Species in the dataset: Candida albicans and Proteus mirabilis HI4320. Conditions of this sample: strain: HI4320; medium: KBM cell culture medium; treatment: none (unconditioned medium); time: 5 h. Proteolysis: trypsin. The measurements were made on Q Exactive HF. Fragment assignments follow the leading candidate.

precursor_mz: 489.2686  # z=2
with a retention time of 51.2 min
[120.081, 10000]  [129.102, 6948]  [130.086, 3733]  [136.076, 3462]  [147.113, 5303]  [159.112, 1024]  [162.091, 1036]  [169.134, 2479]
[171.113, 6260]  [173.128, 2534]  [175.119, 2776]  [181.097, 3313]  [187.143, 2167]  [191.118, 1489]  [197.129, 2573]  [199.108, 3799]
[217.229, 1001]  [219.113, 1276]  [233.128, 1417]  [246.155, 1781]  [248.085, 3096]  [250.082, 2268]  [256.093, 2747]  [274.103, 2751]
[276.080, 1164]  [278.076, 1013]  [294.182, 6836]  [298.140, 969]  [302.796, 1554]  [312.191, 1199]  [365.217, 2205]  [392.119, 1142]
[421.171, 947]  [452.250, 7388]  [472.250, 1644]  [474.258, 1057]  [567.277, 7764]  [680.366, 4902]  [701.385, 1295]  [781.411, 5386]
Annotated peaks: 120.081 -> immonium F, 129.102 -> y1-18, 130.086 -> y1-17, 147.113 -> y1, 169.134 -> a2, 171.113 -> int. PT-28, 181.097 -> int. PT-18, 191.118 -> int. AF-28, 197.129 -> b2, 199.108 -> int. PT, 219.113 -> int. AF, 256.093 -> int. N(+0.98)SA-18, 274.103 -> int. N(+0.98)SA, 294.182 -> y2, 312.191 -> int. PTL, 365.217 -> y3, 421.171 -> int. N(+0.98)SAF, 452.250 -> y4, 567.277 -> y5, 680.366 -> y6, 781.411 -> y7
Ranked matches:
1. VPTLN(+0.98)SAFK	99%
Modified residues: deamidation on N5
Precursor mass error: -0.3 ppm
Share of listed intensity explained: 73%
Cleavages seen: 7 of 8
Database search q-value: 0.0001
From protein: Peptidyl-prolyl cis-trans isomerase (fkpA, B4EYW5)
Position in protein: 31-39
Protein's organism: Proteus mirabilis
Precursor neutral mass: 976.523 Da